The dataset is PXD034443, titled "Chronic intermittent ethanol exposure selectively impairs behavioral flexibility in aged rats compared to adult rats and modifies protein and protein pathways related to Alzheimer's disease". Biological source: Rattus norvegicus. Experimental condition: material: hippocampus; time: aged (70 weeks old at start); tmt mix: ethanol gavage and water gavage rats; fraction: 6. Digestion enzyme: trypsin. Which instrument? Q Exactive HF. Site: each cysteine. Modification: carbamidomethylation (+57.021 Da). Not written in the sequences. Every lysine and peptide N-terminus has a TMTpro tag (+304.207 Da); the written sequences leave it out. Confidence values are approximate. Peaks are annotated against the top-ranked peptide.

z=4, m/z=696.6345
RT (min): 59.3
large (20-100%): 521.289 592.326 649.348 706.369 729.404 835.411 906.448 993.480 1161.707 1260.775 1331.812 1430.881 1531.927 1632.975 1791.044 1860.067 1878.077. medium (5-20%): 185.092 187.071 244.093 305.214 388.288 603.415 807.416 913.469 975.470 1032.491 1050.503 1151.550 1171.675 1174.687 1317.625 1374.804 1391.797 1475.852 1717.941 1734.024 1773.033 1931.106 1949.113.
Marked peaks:
mz,ion
729.404,y6
1161.707,y7 +K
1260.775,y8 +V
1331.812,y9 +A
1430.881,y10 +V
1531.927,y11 +T
1632.975,y12 +T
1734.024,y13 +T
1791.044,y14 +G
1878.077,y15 +S
1949.113,y16 +A
521.289,b2 +SE
592.326,b3 +A
649.348,b4 +G
706.369,b5 +G
835.411,b6 +E
906.448,b7 +A
993.480,b8 +S
1050.503,b9 +G
1151.550,b10 +T
1773.033,y14-H2O
1860.067,y15-H2O
1931.106,y16-H2O
975.470,b8-H2O
1032.491,b9-H2O
807.416,a6
187.071,internal GE
244.093,internal GGE
603.415,internal AVK
305.214,whole tag
Likeliest peptide: SEAGGEASGTTTVAVKPGLWTR
Confidence: confident
Alternative assignments: nothing close
Mods: only the fixed ones; Formula: C109[13C]14H201N29[15N]4O39; Mass error: -0.8 ppm; Bond coverage: 15 of 21; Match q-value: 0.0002; Measured neutral mass: 2782.509 Da; Residues the ladder does not order: S1-E2, P17-R22